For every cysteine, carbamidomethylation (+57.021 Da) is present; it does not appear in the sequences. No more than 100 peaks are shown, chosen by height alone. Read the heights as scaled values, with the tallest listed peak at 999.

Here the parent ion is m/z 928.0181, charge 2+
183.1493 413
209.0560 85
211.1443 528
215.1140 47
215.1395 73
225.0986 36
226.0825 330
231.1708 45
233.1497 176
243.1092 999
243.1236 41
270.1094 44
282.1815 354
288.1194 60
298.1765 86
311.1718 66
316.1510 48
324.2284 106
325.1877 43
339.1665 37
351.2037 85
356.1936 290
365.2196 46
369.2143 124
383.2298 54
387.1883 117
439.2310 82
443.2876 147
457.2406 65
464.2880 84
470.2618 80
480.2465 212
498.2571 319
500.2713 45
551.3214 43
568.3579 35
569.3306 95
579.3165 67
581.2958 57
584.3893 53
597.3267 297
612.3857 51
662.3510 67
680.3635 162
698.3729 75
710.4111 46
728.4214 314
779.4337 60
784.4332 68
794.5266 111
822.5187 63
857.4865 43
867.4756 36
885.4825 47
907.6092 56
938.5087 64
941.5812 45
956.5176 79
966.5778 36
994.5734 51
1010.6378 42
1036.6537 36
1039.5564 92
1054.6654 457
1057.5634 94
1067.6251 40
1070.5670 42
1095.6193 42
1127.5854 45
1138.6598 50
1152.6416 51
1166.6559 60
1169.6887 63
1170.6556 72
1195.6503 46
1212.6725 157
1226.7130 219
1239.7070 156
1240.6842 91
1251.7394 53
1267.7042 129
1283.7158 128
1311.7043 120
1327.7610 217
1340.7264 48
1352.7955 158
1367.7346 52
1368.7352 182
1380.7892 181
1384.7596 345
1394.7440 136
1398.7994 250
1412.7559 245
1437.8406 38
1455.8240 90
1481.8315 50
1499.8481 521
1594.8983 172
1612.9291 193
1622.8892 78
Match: NQITATGDIRGIATPIIT, probability 99%
Modifications: none
Formula: C80H139N23O27
Theoretical neutral mass: 1854.0211 Da
Matched intensity: 56%
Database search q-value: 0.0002
Source protein: Uncharacterized protein R144.12 (R144.12, Q629J5)
Residues: 293-310
Measured neutral mass: 1854.022 Da
Assignments:
internal-PI-28 183.15
internal-PI 211.14
a(2) 215.11
y(2)-18 215.14
b(2)-18 225.10
b(2)-17 226.08
y(2) 233.15
b(2) 243.11
internal-PII 324.23
b(3)-17 339.17
b(3) 356.19
internal-IATP 383.23
internal-TGDI 387.19
b(4)-18 439.23
y(4) 443.29
b(4) 457.24
b(14)-17^2 698.37
y(9) 941.58
y(10)-18 1036.65
y(10) 1054.67
b(10) 1070.57
b(11) 1127.59
y(11) 1169.69
y(12) 1226.71
a(13) 1283.72
b(13) 1311.70
y(13) 1327.76
y(14)-18 1380.79
a(14) 1384.76
b(14)-18 1394.74
y(14) 1398.80
b(14) 1412.76
y(15)-18 1481.83
y(15) 1499.85
a(16) 1594.90
y(16) 1612.93
b(16) 1622.89

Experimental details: Organism of origin: Caenorhabditis elegans. The protease here was chymotrypsin.